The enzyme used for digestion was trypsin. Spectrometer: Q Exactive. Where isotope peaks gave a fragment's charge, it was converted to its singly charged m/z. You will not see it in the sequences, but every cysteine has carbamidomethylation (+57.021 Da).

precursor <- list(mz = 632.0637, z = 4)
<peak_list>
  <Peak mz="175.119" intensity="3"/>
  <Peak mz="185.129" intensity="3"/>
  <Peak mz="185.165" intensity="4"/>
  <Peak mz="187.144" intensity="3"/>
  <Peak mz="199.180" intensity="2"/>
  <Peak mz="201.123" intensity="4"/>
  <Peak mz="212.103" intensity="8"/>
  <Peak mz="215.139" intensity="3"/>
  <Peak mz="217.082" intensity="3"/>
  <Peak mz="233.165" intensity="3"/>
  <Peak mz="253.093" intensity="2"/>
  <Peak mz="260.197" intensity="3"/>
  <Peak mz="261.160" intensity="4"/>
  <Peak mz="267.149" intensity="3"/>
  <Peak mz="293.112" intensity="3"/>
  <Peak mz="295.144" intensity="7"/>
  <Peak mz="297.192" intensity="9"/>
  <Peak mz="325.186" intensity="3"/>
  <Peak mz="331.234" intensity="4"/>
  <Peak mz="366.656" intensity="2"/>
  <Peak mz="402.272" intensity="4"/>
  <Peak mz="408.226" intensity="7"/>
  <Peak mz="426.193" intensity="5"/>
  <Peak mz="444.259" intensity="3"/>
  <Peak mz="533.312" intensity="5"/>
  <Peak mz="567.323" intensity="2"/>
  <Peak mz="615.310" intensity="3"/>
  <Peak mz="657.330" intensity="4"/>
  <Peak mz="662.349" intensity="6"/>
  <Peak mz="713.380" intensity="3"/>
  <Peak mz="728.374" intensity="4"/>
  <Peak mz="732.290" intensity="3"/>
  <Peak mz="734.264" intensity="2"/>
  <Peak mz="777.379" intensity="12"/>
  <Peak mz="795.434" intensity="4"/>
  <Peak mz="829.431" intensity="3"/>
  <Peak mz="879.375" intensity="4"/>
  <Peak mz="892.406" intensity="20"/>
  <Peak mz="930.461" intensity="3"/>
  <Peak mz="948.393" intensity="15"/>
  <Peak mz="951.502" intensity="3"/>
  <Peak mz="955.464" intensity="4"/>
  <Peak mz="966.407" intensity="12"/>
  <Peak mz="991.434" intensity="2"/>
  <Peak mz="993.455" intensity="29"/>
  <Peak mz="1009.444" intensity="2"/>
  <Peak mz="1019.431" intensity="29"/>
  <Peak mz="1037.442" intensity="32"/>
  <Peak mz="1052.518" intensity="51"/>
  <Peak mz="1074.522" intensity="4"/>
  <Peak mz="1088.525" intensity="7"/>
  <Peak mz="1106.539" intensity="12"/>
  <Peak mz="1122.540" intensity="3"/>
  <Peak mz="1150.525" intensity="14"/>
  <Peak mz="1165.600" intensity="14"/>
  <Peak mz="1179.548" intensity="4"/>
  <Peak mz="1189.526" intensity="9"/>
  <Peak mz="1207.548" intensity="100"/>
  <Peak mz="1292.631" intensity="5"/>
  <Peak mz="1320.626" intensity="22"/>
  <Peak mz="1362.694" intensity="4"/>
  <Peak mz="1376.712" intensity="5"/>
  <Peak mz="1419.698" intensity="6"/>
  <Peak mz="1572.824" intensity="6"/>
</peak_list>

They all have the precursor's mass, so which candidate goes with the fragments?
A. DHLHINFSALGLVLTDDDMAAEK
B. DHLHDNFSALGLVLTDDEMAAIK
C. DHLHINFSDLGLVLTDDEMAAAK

Answer B: DHLHDNFSALGLVLTDDEMAAIK. Per candidate, the matched b and y ions number 4 for A, 18 for B and 3 for C.

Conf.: very strong
Fragment assignments: 1207.55 b11, 1037.44 b9, 993.46 y9, 1019.43 b9-H2O, 1320.63 b12, 892.41 y8, 948.39 b8-H2O, 1150.53 b10, 777.38 y7, 1106.54 y10, 966.41 b8, 1088.53 y10-H2O, 662.35 y6, 1419.70 b13, 533.31 y5, 1292.63 a12, 879.38 b7, 331.23 y3, 1179.55 a11, 402.27 y4, 185.13 internal AL, 260.20 y2, 187.14 internal LT-CO, 217.08 internal TD, 215.14 internal LT, 253.09 b2, 1009.44 a9, 366.66 b6²⁺